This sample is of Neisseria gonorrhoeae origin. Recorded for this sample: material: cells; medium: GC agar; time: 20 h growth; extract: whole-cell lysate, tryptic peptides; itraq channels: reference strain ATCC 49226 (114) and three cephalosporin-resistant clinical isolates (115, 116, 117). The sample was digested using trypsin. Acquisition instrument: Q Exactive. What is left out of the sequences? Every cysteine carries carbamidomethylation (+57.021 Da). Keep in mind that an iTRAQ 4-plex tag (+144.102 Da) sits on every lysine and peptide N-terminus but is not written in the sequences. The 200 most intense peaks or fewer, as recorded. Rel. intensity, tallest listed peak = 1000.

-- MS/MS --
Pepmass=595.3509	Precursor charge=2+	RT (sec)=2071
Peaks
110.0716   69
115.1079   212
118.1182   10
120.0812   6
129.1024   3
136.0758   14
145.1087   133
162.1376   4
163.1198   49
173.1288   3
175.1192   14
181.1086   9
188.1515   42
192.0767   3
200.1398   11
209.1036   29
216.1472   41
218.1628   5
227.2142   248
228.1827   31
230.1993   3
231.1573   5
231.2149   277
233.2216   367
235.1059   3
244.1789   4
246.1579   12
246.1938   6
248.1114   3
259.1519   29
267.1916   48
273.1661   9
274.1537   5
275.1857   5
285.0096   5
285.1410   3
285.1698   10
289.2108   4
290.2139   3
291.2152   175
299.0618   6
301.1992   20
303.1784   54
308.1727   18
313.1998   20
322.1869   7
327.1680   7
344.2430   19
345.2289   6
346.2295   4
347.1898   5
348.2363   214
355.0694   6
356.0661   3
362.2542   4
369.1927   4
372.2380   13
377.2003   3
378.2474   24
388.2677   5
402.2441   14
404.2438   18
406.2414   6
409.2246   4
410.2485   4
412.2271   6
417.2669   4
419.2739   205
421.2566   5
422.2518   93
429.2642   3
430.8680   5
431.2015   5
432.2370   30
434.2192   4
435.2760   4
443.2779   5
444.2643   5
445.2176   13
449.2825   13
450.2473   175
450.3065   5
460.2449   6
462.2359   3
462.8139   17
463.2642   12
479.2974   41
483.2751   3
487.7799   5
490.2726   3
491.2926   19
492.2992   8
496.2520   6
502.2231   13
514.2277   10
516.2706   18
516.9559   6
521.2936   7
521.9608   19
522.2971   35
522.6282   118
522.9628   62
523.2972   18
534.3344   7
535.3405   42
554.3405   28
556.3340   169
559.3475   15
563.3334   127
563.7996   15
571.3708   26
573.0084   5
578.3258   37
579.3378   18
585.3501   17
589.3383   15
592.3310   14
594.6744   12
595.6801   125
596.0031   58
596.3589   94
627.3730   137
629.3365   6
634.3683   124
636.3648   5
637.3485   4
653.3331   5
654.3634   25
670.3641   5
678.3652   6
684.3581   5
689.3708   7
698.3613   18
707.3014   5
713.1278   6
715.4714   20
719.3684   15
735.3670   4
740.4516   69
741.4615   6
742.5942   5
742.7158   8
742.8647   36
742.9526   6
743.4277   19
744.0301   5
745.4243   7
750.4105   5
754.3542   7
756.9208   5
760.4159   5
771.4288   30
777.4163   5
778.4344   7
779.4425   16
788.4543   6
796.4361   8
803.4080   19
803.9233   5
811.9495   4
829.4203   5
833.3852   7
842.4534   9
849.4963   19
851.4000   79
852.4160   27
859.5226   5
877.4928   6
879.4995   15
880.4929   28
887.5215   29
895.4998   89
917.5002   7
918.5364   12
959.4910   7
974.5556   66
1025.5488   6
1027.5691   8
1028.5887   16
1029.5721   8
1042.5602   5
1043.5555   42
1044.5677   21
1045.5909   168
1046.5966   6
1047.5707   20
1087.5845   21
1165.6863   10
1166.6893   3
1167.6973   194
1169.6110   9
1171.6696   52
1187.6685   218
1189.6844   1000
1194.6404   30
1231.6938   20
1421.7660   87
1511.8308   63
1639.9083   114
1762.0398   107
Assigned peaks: 291.2152 is y1 +K; 348.2363 is y2 +G; 419.2739 is y3 +A; 556.3340 is y4 +H; 627.3730 is y5 +A; 740.4516 is y6 +L; 887.5215 is y7 +F; 444.2643 is y7++; 974.5556 is y8 +S; 487.7799 is y8++; 216.1472 is b1 +A; 303.1784 is b2 +S; 450.2473 is b3 +F; 563.3334 is b4 +L; 634.3683 is b5 +A; 771.4288 is b6 +H; 402.2441 is y3-NH3; 285.1698 is b2-H2O; 432.2370 is b3-H2O; 188.1515 is a1; 275.1857 is a2; 422.2518 is a3; 535.3405 is a4; 743.4277 is a6; 322.1869 is internal LAH; 110.0716 is immonium H; 120.0812 is immonium F; 145.1087 is tag ion; 115.1079 is tag reporter; 741.4615 is y6 M+1
ID: ASFLAHAGK
ID confidence: almost certain
Error: +1.2 ppm
Matched intensity: 31%
Backbone bonds with an ion: 8 of 8
Residues the ladder does not order: none
Probably mixed in: QGDLALASK/2 at m/z 595.85, with 378.2474 is y2; 445.2176 is b3; 449.2825 is y3; 629.3365 is b5; 918.5364 is y8